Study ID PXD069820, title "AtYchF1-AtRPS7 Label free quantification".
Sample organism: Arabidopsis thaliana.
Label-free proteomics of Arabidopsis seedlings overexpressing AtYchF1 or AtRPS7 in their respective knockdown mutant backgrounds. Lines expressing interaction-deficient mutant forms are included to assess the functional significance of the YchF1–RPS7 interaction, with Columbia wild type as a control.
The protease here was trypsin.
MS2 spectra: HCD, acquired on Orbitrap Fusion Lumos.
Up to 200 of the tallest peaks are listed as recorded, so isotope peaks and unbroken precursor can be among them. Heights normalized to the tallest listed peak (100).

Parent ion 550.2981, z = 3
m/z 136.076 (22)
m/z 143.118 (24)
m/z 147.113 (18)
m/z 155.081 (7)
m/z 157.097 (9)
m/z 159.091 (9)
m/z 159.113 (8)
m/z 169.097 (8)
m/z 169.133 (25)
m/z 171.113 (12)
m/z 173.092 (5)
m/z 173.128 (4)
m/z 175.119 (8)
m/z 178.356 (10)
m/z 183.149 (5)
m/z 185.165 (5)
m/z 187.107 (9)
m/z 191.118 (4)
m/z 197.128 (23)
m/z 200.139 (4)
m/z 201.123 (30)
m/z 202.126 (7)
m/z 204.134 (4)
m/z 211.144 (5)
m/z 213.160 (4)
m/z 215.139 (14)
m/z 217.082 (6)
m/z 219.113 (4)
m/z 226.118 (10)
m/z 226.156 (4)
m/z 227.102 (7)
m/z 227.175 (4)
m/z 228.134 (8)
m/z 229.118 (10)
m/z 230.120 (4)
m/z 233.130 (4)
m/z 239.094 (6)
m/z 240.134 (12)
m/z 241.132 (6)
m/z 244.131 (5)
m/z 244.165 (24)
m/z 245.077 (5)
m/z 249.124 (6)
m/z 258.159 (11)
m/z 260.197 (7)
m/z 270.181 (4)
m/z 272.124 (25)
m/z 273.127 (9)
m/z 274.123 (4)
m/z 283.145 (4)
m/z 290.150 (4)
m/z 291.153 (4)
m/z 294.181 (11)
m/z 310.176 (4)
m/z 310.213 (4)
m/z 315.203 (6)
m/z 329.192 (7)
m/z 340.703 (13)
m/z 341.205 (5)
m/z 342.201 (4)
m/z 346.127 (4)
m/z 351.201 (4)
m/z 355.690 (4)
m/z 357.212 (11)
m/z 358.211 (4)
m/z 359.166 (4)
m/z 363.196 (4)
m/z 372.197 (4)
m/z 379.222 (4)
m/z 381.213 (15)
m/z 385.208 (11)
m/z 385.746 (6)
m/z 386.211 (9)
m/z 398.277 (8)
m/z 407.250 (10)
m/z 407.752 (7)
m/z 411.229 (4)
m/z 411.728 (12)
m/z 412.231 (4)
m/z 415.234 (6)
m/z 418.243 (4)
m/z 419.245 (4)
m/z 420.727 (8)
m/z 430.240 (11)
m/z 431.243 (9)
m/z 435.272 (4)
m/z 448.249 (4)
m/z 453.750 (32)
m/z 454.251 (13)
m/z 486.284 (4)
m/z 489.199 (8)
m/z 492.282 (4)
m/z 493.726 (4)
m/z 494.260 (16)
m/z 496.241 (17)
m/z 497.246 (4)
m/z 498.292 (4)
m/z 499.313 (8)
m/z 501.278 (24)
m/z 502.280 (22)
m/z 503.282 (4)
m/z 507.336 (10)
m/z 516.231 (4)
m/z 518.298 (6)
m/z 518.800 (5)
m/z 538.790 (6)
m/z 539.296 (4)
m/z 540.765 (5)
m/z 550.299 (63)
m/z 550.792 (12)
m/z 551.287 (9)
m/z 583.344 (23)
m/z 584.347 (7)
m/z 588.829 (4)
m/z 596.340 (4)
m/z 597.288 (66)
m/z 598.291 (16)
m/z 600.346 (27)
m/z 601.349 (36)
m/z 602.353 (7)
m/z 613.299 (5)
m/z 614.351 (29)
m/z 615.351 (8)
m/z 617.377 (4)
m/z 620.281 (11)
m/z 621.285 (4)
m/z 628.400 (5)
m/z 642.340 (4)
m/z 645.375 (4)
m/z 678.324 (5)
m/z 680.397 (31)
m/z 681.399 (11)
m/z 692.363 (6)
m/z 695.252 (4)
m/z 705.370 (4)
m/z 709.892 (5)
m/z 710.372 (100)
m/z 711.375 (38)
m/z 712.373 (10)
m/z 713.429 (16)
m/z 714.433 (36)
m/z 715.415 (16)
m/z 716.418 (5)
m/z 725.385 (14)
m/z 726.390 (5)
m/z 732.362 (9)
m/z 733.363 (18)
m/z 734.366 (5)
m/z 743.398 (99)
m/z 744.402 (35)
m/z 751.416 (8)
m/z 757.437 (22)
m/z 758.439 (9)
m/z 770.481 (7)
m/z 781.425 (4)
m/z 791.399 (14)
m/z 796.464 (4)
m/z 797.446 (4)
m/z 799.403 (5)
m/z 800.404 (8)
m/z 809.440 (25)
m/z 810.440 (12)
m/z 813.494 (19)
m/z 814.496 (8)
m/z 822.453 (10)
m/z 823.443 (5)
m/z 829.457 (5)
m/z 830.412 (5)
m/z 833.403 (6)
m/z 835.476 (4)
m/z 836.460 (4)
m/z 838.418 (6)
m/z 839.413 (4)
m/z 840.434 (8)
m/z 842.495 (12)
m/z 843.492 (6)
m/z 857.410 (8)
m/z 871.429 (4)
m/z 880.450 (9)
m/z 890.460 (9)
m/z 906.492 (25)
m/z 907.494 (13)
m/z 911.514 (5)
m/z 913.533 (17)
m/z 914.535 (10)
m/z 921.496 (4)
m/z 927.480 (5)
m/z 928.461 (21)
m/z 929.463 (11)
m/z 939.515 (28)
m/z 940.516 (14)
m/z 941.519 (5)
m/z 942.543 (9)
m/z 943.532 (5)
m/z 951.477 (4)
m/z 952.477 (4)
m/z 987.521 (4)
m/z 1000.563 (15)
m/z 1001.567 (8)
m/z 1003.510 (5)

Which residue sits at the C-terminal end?
K = lysine.

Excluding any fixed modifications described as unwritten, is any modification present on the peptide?
Nope.

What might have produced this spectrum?
KVGLTDEPVITDSFK (prob. 0.99)

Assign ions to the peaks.
y(6) (710.372); b(7) (743.398); y(5) (597.288); prec³⁺ (550.299); y(6) iso1 (711.375); b(7) iso1 (744.402); y(8)²⁺ (453.750); b(6) (614.351); b(9) (939.515); y(7) (809.440); y(8) (906.492); y(1) (147.113); y(4) (496.241); y(5) iso1 (598.291); y(3) (381.213); b(9) iso1 (940.516); b(7)-H2O (725.385); y(8)²⁺ iso1 (454.251); y(8) iso1 (907.494); y(7) iso1 (810.440); y(2) (294.181); y(6) iso2 (712.373); b(8)²⁺ (420.727); b(6) iso1 (615.351); b(4) (398.277); y(6)-H2O (692.363); a(9) (911.514); b(2)-NH3 (211.144); b(7)-H2O iso1 (726.390); b(9) iso2 (941.519); b(7)²⁺ (372.197); y(6)²⁺ (355.690); b(9)-H2O (921.496); int VGL (270.181); b(6)-H2O (596.340); int PVI (310.213); y(4) iso1 (497.246); int TDE (346.127)

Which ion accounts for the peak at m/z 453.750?
That's y(8)²⁺ at m/z 453.750, in other words the last 8 residues (PVITDSFK), charge 2+.